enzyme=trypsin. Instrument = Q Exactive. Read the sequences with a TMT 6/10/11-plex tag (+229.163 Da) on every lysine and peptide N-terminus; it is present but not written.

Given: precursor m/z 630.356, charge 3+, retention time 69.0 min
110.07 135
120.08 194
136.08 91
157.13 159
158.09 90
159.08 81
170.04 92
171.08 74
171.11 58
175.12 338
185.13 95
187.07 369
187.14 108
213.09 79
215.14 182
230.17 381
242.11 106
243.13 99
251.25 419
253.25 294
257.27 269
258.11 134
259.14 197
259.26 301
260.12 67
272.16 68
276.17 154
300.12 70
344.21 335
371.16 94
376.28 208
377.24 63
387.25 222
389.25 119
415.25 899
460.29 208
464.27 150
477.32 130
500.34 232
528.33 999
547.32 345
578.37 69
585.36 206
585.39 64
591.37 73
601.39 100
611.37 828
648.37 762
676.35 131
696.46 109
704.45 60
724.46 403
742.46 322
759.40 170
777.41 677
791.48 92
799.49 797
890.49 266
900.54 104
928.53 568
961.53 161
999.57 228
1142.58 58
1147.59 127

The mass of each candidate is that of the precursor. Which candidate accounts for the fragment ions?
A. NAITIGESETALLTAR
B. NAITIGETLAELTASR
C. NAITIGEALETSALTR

Chosen: C (NAITIGEALETSALTR).

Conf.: secure
Labelled peaks:
- y1+, 175.12
- y2+, 276.17
- y3+, 389.25
- y4+, 460.29
- y5+, 547.32
- y6+, 648.37
- y7+, 777.41
- y8+, 890.49
- y9+, 961.53
- y11+, 1147.59
- b1+, 344.21
- b2+, 415.25
- b3+, 528.33
- b5+, 742.46
- b6+, 799.49
- b7+, 928.53
- b8+, 999.57
- y1-NH3+, 158.09
- y2-NH3+, 259.14
- y7-H2O+, 759.40
- b4-H2O+, 611.37
- b5-H2O+, 724.46
- a2+, 387.25
- a3+, 500.34
- a7+, 900.54
- internal-AI-CO, 157.13
- internal-SA, 159.08
- internal-IG, 171.11
- internal-AI, 185.13
- internal-GE, 187.07
- internal-IT-CO, 187.14
- internal-IT, 215.14
- internal-TSA-H2O, 242.11
- internal-LE, 243.13
- internal-GEA, 258.11
- internal-TSA, 260.12
- internal-TIG, 272.16
- cleaved tag, 230.17